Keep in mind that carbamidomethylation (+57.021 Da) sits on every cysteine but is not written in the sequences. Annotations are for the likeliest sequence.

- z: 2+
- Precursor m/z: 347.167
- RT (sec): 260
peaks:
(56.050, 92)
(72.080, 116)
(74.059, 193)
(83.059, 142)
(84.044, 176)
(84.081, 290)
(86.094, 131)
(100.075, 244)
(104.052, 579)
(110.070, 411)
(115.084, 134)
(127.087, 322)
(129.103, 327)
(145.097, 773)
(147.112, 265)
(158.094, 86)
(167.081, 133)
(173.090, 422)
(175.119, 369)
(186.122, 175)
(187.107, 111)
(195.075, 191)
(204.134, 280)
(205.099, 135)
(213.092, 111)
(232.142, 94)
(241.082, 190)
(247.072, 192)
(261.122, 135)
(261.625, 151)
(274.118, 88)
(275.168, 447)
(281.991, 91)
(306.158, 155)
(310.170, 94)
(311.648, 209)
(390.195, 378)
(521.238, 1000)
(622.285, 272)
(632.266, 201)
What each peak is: y1 +K = 147.112, y2 +G = 204.134, y3 +A = 275.168, y4 +D = 390.195, y5 +M = 521.238, y5^2 = 261.122, y6 +T = 622.285, y6^2 = 311.648, b2 +AT = 173.090, y1-H2O = 129.103, y2-H2O = 186.122, y2-NH3 = 187.107, a2 = 145.097, MD internal = 247.072, immonium T = 74.059, immonium K-NH3 = 84.081, immonium M = 104.052
Interpretation: ATMDAGK (0.99)
Modified residues: none | Theoretical neutral mass: 692.3163 Da | Bond coverage: 6 of 6 | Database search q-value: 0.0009 | Residues the ladder does not order: none

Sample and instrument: Sample source (organism): Homo sapiens. Sample conditions: material: kidney explant tissue (formalin-fixed paraffin-embedded); clinical group: non-diabetic control. The proteins had been digested by trypsin. Setup: 6550 iFunnel Q-TOF LC/MS, CID.